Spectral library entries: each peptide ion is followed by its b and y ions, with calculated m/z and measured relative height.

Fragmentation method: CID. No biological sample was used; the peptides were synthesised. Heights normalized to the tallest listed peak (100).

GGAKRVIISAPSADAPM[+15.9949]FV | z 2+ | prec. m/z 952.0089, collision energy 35
265.155 1 y2
314.182 1 b4
412.190 4 y3
470.283 5 b5
477.298 1 b10²⁺
509.243 76 y4
569.341 6 b12²⁺
569.352 6 b6
580.280 41 y5
662.373 3 b14²⁺
682.436 26 b7
695.307 3 y6
697.891 6 b15²⁺
746.418 5 b16²⁺
766.344 3 y7
795.421 66 y15²⁺
795.520 66 b8
819.935 21 b17²⁺
853.376 4 y8
859.469 4 y16²⁺
882.552 16 b9
893.469 47 b18²⁺
923.498 7 y18²⁺
950.429 1 y9
953.589 4 b10
1021.466 16 y10
1050.642 4 b11
1108.498 26 y11
1137.674 5 b12
1208.711 19 b13
1221.582 10 y12
1323.738 93 b14
1334.666 2 y13
1394.775 100 b15
1433.734 1 y14
1491.828 1 b16
1589.836 2 y15
1638.863 1 b17

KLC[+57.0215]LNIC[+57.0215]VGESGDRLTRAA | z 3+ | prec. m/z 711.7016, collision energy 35
242.186 2 b2
258.154 1 b4²⁺
266.166 1 y5²⁺
315.176 8 b5²⁺
317.193 1 y3
344.217 8 y6²⁺
402.217 2 b3
418.241 1 y4
430.241 1 y8²⁺
473.757 12 y9²⁺
501.267 2 b8²⁺
515.301 3 b4
529.778 2 b9²⁺
531.325 3 y5
538.278 3 y10²⁺
566.789 7 y11²⁺
594.299 7 b10²⁺
616.323 9 y12²⁺
666.326 4 b12²⁺
687.426 14 y6
696.338 25 y13²⁺
723.839 1 b13²⁺
742.428 4 b6
752.880 18 y14²⁺
801.890 5 b14²⁺
802.453 3 y7
809.902 41 y15²⁺
858.432 2 b15²⁺
859.474 2 y8
866.444 35 y16²⁺
902.459 3 b7
908.956 4 b16²⁺
946.459 100 y17²⁺
946.506 100 y9
987.006 1 b17²⁺
1001.527 5 b8
1003.001 77 y18²⁺
1022.525 4 b18²⁺
1058.549 2 b9
1075.549 3 y10
1132.571 1 y11
1187.591 3 b10
1231.639 1 y12
1274.623 1 b11
1391.670 1 y13
1446.672 2 b13
1602.773 1 b14

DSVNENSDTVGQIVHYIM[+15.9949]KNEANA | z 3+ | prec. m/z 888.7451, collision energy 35
275.135 1 y3
302.135 1 b3
397.179 2 y7²⁺
404.178 1 y4
416.178 3 b4
453.721 1 y8²⁺
518.221 2 y5
535.253 1 y9²⁺
545.220 8 b5
603.782 5 y10²⁺
646.315 4 y6
653.316 5 y11²⁺
659.263 5 b6
709.858 6 y12²⁺
746.295 5 b7
773.888 6 y13²⁺
793.351 10 y7
798.368 4 b15²⁺
802.398 54 y14²⁺
851.933 12 y15²⁺
861.322 27 b8
879.900 9 b16²⁺
902.457 9 y16²⁺
906.435 3 y8
936.442 2 b17²⁺
959.970 17 y17²⁺
962.370 3 b9
1003.486 42 y18²⁺
1060.507 89 y19²⁺
1061.438 34 b10
1069.498 5 y9
1074.007 3 b19²⁺
1118.460 3 b11
1125.029 43 y20²⁺
1131.029 6 b20²⁺
1182.050 100 y21²⁺
1195.550 6 b21²⁺
1206.557 4 y10
1231.069 8 b22²⁺
1231.584 23 y22²⁺
1246.518 2 b12
1305.626 1 y11
1359.602 1 b13
1418.710 1 y12
1458.671 1 b14
1546.768 1 y13
1603.790 1 y14
1803.906 1 y16
1871.877 1 b17
1918.933 1 y17

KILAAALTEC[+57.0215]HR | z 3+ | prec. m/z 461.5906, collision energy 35
156.593 1 y2²⁺
175.119 7 y1
178.139 1 b3²⁺
236.608 6 y3²⁺
242.186 4 b2
249.176 1 b5²⁺
284.694 1 b6²⁺
301.129 3 y4²⁺
312.178 8 y2
341.237 2 b7²⁺
351.653 35 y5²⁺
355.270 3 b3
391.760 7 b8²⁺
408.195 15 y6²⁺
426.307 3 b4
472.209 25 y3
479.232 15 y8²⁺
497.345 6 b5
514.751 33 y9²⁺
536.297 1 b10²⁺
568.382 28 b6
571.293 100 y10²⁺
601.251 32 y4
604.826 4 b11²⁺
627.835 93 y11²⁺
681.466 16 b7
702.299 44 y5
782.513 3 b8
815.383 9 y6
886.420 4 y7
911.556 2 b9
957.457 2 y8
1028.494 2 y9
1071.587 1 b10
1141.578 1 y10

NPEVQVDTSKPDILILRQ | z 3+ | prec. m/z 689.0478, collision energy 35
208.634 1 y3²⁺
212.103 4 b2
265.176 1 y4²⁺
303.178 3 y2
321.719 1 y5²⁺
341.146 10 b3
378.261 1 y6²⁺
416.262 13 y3
440.214 15 b4
484.300 24 y8²⁺
529.346 21 y4
548.348 18 y9²⁺
549.775 5 b10²⁺
568.273 8 b5
591.864 7 y10²⁺
598.301 1 b11²⁺
642.388 49 y11²⁺
642.430 49 y5
655.815 7 b12²⁺
667.341 14 b6
699.901 34 y12²⁺
712.357 4 b13²⁺
749.435 51 y13²⁺
755.514 15 y6
768.899 6 b14²⁺
782.368 7 b7
813.465 61 y14²⁺
825.441 5 b15²⁺
862.999 100 y15²⁺
870.541 3 y7
881.983 1 b16²⁺
883.416 4 b8
927.520 36 y16²⁺
960.033 13 b17²⁺
967.594 41 y8
970.448 11 b9
976.047 6 y17²⁺
1095.688 1 y9
1098.543 7 b10
1182.720 1 y10
1195.595 1 b11
1283.768 1 y11
1310.622 1 b12
1423.706 1 b13

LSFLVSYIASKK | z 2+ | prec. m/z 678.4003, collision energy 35
201.123 1 b2
275.208 2 y2
348.192 18 b3
355.216 1 y6²⁺
362.240 7 y3
433.277 21 y4
448.266 4 y8²⁺
461.276 11 b4
504.808 5 y9²⁺
546.361 11 y5
560.344 8 b5
578.342 67 y10²⁺
605.348 1 b11²⁺
621.858 36 y11²⁺
647.376 3 b6
709.424 21 y6
796.456 100 y7
810.440 2 b7
895.525 75 y8
923.524 2 b8
994.561 3 b9
1008.609 25 y9
1081.593 1 b10
1155.677 10 y10
1209.688 3 b11
1242.709 2 y11

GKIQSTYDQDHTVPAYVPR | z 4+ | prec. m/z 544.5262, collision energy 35
175.119 3 y1
186.124 2 b2
214.137 1 b4²⁺
267.655 11 y4²⁺
272.172 33 y2
303.174 1 y5²⁺
308.177 1 b6²⁺
347.194 1 y9³⁺
351.700 81 y6²⁺
371.240 23 y3
389.708 1 b7²⁺
425.198 1 b11³⁺
427.266 1 b4
428.223 1 y11³⁺
447.222 1 b8²⁺
458.881 1 b12³⁺
466.565 1 y12³⁺
491.904 5 b13³⁺
511.251 3 b9²⁺
514.298 2 b5
520.288 3 y9²⁺
520.920 4 y13³⁺
524.255 25 b14³⁺
534.303 40 y4
547.934 1 b15³⁺
554.602 1 y14³⁺
568.765 1 b10²⁺
577.801 2 y10²⁺
583.613 3 y15³⁺
602.288 15 b16³⁺
605.341 10 y5
615.346 3 b6
626.299 2 y16³⁺
635.311 21 b17³⁺
637.294 2 b11²⁺
641.831 3 y11²⁺
663.994 2 y17³⁺
687.818 6 b12²⁺
699.344 8 y12²⁺
702.393 12 y6
706.692 1 y18³⁺
737.352 95 b13²⁺
778.409 1 b7
780.876 3 y13²⁺
785.878 1 b14²⁺
801.462 1 y7
821.397 100 b15²⁺
831.400 1 y14²⁺
874.916 1 y15²⁺
893.436 2 b8
902.929 68 b16²⁺
952.463 2 b17²⁺
995.487 1 y17²⁺
1000.989 1 b18²⁺
1021.495 1 b9
1039.568 1 y9
1136.522 1 b10
1273.581 1 b11
1473.697 1 b13

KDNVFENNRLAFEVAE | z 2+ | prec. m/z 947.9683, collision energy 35
318.166 1 y3
358.172 1 b3
447.209 4 y4
457.241 4 b4
467.753 1 y8²⁺
481.222 1 b8²⁺
559.273 2 b9²⁺
594.277 3 y5
604.309 4 b5
615.815 1 b10²⁺
646.318 1 y11²⁺
651.333 6 b11²⁺
665.314 2 y6
724.868 18 b12²⁺
733.352 8 b6
769.386 1 y13²⁺
778.398 2 y7
789.389 62 b13²⁺
838.923 100 b14²⁺
847.394 3 b7
874.442 91 b15²⁺
883.921 6 y15²⁺
934.499 5 y8
961.437 1 b8
1048.542 5 y9
1117.538 7 b9
1162.585 14 y10
1230.623 8 b10
1291.628 11 y11
1301.660 15 b11
1438.696 13 y12
1448.728 5 b12
1537.765 2 y13
1577.771 1 b13
1651.807 5 y14
1676.839 1 b14
1747.876 1 b15
1766.834 3 y15